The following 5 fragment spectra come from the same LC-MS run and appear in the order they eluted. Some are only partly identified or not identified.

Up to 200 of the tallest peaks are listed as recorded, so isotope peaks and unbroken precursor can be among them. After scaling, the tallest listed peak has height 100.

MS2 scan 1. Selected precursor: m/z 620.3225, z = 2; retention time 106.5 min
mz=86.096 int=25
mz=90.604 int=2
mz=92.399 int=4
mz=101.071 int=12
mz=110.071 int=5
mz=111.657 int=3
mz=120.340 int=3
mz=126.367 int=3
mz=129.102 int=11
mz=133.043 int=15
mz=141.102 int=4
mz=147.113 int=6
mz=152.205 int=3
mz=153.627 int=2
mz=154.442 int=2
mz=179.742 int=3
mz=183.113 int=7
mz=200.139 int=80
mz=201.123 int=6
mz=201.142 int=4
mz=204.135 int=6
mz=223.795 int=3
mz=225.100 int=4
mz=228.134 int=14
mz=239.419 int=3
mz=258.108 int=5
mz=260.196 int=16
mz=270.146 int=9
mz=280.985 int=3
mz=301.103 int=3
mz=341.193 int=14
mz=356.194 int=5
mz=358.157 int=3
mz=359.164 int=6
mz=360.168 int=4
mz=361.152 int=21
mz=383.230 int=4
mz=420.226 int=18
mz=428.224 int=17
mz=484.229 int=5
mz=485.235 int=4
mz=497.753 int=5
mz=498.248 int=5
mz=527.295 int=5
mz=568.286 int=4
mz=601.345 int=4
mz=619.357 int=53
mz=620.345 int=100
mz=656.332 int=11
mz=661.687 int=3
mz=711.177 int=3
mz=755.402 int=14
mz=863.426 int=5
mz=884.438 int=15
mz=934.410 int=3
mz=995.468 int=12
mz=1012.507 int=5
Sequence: NIQEVEVSH(cam)K (75%)
Fragment ions: immonium L/I 86.096 | immonium Q 101.071 | immonium H 110.071 | y1-H2O 129.102 | y1 147.113 | a2 200.139 | a2 M+1 201.142 | b2 228.134 | internal QE 258.108 | y2 341.193 | b3 356.194 | internal EVE 358.157 | y3 428.224 | y8-H2O^2 497.753 | y8-NH3^2 498.248 | y4 527.295 | y5 656.332 | y6 755.402 | y7 884.438 | y8-NH3 995.468 | y8 1012.507

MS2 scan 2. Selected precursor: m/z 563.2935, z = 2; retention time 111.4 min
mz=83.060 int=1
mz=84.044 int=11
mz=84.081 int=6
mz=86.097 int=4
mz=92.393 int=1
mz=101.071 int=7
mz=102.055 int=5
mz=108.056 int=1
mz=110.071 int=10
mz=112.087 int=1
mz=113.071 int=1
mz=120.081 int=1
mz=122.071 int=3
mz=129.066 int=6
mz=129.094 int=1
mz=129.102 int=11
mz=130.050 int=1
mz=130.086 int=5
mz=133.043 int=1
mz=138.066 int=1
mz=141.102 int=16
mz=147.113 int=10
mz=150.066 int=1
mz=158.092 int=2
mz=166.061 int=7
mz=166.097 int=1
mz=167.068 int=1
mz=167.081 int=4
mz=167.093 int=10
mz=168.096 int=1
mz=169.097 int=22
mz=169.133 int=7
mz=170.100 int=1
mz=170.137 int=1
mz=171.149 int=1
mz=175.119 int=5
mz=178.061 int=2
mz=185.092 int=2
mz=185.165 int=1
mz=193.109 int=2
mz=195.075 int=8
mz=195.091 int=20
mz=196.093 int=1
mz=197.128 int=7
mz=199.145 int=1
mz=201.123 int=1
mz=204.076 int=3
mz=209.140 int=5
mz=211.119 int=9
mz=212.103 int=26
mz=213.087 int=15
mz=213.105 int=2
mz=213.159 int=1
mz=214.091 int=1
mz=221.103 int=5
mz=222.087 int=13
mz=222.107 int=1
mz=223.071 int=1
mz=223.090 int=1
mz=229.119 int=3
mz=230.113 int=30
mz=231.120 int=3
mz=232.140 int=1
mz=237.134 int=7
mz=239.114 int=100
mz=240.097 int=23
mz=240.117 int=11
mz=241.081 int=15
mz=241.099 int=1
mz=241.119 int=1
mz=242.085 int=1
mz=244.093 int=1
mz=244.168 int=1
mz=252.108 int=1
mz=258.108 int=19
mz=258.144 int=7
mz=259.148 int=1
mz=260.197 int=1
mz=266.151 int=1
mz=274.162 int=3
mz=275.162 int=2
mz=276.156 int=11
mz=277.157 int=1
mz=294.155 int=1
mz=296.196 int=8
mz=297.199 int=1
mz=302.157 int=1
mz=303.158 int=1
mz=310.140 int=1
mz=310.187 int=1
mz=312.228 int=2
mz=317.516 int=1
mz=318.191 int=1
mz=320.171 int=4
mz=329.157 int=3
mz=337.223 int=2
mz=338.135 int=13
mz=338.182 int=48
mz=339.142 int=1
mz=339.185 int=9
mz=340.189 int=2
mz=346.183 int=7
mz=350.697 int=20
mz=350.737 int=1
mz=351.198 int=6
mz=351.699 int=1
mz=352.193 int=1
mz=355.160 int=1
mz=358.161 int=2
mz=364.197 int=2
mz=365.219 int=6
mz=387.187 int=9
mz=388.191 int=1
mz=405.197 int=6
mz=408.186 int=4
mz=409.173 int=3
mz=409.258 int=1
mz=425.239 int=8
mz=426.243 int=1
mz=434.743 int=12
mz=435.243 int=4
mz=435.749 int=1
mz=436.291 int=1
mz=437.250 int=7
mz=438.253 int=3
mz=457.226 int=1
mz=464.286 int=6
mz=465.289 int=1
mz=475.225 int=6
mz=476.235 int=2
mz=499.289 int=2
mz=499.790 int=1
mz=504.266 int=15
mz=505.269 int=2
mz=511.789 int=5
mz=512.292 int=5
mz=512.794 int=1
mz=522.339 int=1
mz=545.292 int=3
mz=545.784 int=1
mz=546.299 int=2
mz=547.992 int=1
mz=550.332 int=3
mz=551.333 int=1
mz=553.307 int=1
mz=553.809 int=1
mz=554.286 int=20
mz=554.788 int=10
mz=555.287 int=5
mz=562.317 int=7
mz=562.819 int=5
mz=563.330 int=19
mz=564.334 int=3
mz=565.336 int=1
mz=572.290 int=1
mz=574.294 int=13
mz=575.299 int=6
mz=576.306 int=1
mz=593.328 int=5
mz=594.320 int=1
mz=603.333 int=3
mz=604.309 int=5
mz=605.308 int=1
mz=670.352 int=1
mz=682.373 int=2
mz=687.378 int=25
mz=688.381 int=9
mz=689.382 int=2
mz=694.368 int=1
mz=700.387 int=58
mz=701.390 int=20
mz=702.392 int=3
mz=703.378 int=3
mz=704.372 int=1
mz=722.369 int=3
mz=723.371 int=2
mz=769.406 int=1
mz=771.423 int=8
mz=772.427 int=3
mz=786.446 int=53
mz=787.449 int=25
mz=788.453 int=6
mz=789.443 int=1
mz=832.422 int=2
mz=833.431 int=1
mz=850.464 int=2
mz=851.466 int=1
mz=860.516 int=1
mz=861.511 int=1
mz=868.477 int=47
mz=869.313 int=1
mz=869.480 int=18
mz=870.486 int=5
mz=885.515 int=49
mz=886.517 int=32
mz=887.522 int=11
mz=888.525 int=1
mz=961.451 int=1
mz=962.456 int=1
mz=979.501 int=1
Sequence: QEPAPVVEEK (99%)
Fragment ions: immonium E-H2O 84.044 | immonium K-NH3 84.081 | a1 101.071 | immonium E 102.055 | y1-H2O 129.102 | y1-NH3 130.086 | y1 147.113 | a2 230.113 | b2-H2O 240.097 | b2-NH3 241.081 | b2-H2O M+1 241.099 | b2-NH3 M+1 242.085 | b2 258.108 | y2-H2O 258.144 | y2-H2O M+1 259.148 | internal PAP 266.151 | y2 276.156 | y2 M+1 277.157 | internal PVV 296.196 | internal PVV M+1 297.199 | b3-NH3 338.135 | y6^2 350.697 | y6^2 M+1 351.198 | y6^2 M+2 351.699 | b3 355.160 | internal VEE 358.161 | internal PAPV 365.219 | y3-H2O 387.187 | y3-H2O M+1 388.191 | y3 405.197 | b4-H2O 408.186 | b4-NH3 409.173 | internal PVVE 425.239 | internal PVVE M+1 426.243 | y8^2 434.743 | y8^2 M+1 435.243 | y8^2 M+2 435.749 | internal VVEE 457.226 | internal PAPVV 464.286 | internal PAPVV M+1 465.289 | y4 504.266 | y4 M+1 505.269 | precursor-H2O^2 554.286 | precursor-H2O^2 M+1 554.788 | precursor-H2O^2 M+2 555.287 | internal PAPVVE 593.328 | y5 603.333 | b6-H2O 604.309 | b6-H2O M+1 605.308 | y6-H2O 682.373 | y6 700.387 | y6 M+1 701.390 | y6 M+2 702.392 | b7-H2O 703.378 | y7 771.423 | y7 M+1 772.427 | b8-H2O 832.422 | b8-H2O M+1 833.431 | y8-H2O 850.464 | y8-H2O M+1 851.466 | y8 868.477 | y8 M+1 869.480 | y8 M+2 870.486 | y9-H2O 979.501

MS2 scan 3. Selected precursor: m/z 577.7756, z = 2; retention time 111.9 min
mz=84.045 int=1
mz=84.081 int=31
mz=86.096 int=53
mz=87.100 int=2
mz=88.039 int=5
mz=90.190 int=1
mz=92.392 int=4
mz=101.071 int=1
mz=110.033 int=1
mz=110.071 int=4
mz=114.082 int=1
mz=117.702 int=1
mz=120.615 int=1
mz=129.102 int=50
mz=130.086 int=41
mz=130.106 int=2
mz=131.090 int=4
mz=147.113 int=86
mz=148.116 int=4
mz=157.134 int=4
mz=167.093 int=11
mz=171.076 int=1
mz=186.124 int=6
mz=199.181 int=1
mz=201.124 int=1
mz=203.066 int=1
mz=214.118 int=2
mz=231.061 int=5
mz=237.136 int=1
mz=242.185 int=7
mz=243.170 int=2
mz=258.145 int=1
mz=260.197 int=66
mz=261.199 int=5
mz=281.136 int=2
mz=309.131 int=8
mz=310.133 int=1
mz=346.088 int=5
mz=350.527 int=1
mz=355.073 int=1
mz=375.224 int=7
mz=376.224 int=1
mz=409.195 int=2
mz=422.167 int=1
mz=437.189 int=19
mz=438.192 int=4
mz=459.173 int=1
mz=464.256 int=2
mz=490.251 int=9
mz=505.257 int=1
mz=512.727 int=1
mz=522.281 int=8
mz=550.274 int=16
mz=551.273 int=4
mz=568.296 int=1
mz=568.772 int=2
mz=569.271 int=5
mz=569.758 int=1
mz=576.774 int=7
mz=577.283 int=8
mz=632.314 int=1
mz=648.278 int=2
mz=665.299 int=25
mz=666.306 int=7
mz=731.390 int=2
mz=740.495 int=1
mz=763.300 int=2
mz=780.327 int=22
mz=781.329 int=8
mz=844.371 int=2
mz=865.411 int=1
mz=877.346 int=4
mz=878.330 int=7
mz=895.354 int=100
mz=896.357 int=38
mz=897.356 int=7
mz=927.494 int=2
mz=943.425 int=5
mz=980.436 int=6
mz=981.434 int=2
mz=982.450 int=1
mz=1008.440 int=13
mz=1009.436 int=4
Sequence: (cam)-HNQLDDDIK (70%)
Fragment ions: immonium Q-NH3 84.045 | immonium K-NH3 84.081 | immonium L/I 86.096 | immonium L/I M+1 87.100 | immonium D 88.039 | immonium Q 101.071 | immonium H 110.071 | y1-H2O 129.102 | y1-NH3 130.086 | y1-H2O M+1 130.106 | y1-NH3 M+1 131.090 | y1 147.113 | y1 M+1 148.116 | a1 167.093 | internal DD-CO 203.066 | internal DD 231.061 | y2-H2O 242.185 | y2-NH3 243.170 | y2 260.197 | y2 M+1 261.199 | a2 281.136 | b2 309.131 | b2 M+1 310.133 | internal DDD 346.088 | y3 375.224 | y3 M+1 376.224 | a3 409.195 | b3 437.189 | b3 M+1 438.192 | internal LDDD 459.173 | y4 490.251 | a4 522.281 | b4 550.274 | b4 M+1 551.273 | precursor-H2O^2 568.772 | b5-NH3 648.278 | b5 665.299 | b5 M+1 666.306 | b6-NH3 763.300 | b6 780.327 | b6 M+1 781.329 | b7-H2O 877.346 | b7-NH3 878.330 | b7 895.354 | b7 M+1 896.357 | b7 M+2 897.356 | b8 1008.440 | b8 M+1 1009.436

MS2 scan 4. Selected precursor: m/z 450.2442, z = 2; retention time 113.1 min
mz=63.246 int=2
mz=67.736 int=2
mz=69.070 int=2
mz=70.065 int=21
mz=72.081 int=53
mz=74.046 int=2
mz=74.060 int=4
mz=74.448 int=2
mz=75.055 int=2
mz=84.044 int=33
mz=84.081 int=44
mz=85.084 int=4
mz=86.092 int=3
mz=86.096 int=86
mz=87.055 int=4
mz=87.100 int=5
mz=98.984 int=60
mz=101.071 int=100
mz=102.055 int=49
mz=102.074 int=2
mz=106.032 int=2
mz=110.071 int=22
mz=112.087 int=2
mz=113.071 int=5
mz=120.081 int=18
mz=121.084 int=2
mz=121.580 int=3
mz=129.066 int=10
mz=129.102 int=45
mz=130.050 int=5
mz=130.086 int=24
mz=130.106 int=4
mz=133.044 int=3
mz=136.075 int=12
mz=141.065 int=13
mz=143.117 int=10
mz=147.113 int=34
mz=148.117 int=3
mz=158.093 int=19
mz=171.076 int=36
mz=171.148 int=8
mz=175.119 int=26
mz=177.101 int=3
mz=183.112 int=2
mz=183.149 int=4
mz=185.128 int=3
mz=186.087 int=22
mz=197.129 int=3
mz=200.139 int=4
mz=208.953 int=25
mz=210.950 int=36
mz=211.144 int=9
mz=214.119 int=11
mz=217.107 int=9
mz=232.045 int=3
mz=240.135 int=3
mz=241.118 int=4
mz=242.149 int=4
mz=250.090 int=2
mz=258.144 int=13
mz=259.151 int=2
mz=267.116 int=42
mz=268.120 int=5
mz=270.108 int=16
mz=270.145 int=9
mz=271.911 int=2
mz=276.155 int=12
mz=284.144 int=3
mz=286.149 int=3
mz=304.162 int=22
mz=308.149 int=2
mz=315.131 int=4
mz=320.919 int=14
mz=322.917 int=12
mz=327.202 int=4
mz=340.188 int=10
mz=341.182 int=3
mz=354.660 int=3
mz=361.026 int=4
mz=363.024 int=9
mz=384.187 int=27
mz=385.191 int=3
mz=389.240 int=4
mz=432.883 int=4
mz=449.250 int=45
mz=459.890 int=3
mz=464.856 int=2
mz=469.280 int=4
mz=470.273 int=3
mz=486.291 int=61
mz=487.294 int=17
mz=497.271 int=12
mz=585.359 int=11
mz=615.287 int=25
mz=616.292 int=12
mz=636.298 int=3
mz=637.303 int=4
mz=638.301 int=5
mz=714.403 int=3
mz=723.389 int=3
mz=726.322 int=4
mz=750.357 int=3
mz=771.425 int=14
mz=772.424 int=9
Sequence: (cam)-AGEVPLEK (85%)
Fragment ions: immonium P 70.065 | immonium V 72.081 | immonium E-H2O 84.044 | immonium K-NH3 84.081 | immonium K-NH3 M+1 85.084 | immonium L/I 86.096 | immonium L/I M+1 87.100 | a1 101.071 | immonium E 102.055 | a1 M+1 102.074 | b1 129.066 | y1-H2O 129.102 | y1-NH3 130.086 | y1-H2O M+1 130.106 | y1 147.113 | y1 M+1 148.117 | a2 158.093 | b2 186.087 | y2-H2O 258.144 | y2 276.155 | b3 315.131 | internal PLE 340.188 | y3 389.240 | y4 486.291 | y4 M+1 487.294 | y5 585.359 | y6 714.403 | y7 771.425 | y7 M+1 772.424

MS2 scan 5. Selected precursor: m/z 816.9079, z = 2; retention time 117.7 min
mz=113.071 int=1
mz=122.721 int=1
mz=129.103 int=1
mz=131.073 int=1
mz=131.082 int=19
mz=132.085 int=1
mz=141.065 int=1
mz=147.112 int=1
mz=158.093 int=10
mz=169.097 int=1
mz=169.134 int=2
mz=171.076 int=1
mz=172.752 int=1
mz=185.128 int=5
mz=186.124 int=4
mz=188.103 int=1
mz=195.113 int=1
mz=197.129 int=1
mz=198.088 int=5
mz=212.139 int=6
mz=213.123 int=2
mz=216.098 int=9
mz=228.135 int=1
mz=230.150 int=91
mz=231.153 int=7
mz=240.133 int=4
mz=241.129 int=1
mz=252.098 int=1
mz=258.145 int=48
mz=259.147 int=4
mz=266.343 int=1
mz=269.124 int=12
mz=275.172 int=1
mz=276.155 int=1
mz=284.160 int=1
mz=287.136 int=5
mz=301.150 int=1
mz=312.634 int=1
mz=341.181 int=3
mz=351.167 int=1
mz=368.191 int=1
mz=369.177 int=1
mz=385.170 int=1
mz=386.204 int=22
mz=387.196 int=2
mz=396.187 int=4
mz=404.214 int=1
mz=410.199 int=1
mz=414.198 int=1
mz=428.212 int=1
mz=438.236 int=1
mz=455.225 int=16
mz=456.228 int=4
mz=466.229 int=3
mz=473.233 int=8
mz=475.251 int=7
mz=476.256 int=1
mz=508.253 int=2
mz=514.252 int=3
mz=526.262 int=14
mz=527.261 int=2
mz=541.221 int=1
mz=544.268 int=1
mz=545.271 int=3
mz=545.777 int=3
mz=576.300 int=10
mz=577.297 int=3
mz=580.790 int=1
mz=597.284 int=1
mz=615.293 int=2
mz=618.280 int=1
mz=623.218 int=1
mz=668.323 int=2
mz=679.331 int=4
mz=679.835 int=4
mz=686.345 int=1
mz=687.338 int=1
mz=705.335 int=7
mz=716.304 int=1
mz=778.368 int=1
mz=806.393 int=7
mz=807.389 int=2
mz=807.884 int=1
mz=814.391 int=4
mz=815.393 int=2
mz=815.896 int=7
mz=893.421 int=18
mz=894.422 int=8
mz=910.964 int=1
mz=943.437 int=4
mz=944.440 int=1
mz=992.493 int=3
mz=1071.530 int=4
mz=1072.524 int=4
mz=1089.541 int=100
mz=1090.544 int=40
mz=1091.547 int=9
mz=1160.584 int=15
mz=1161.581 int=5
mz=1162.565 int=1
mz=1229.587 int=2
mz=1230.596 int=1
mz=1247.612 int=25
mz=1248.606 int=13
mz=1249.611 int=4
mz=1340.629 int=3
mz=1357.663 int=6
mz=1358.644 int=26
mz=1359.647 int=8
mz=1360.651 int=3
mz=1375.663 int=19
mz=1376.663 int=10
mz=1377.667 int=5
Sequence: (cam)-TVQSAPVSTETAQEK (40%)
Fragment ions: y1-H2O 129.103 | a1 131.082 | a1 M+1 132.085 | y1 147.112 | internal AP 169.097 | internal PV-CO 169.134 | internal QS-CO 188.103 | internal PV 197.129 | internal QS-H2O 198.088 | internal QS 216.098 | internal VQ 228.135 | a2 230.150 | a2 M+1 231.153 | b2-H2O 240.133 | b2 258.145 | b2 M+1 259.147 | internal QSA-H2O 269.124 | y2 276.155 | internal PVS 284.160 | internal QSA 287.136 | internal TAQ 301.150 | b3-H2O 368.191 | b3-NH3 369.177 | b3 386.204 | y3 404.214 | b4-H2O 455.225 | b4-H2O M+1 456.228 | b4 473.233 | y4 475.251 | y4 M+1 476.256 | internal PVSTE 514.252 | b5-H2O 526.262 | b5-H2O M+1 527.261 | b5 544.268 | y10^2 545.271 | y10^2 M+1 545.777 | y5 576.300 | y11^2 580.790 | y12-H2O^2 615.293 | y13-H2O^2 679.331 | y13-H2O^2 M+1 679.835 | y6-H2O 687.338 | y6 705.335 | y7 806.393 | y7 M+1 807.389 | y8 893.421 | y8 M+1 894.422 | y9 992.493 | y10-H2O 1071.530 | y10-NH3 1072.524 | y10 1089.541 | y10 M+1 1090.544 | y10 M+2 1091.547 | y11 1160.584 | y11 M+1 1161.581 | b12 1229.587 | b12 M+1 1230.596 | y12 1247.612 | y12 M+1 1248.606 | y12 M+2 1249.611 | b13-NH3 1340.629 | b13 1357.663 | y13-NH3 1358.644 | y13-NH3 M+1 1359.647 | y13-NH3 M+2 1360.651 | y13 1375.663 | y13 M+1 1376.663 | y13 M+2 1377.667

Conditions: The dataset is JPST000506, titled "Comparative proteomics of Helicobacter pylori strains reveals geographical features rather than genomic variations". Sample conditions: organism: Helicobacter pylori. Cleavage enzyme: trypsin.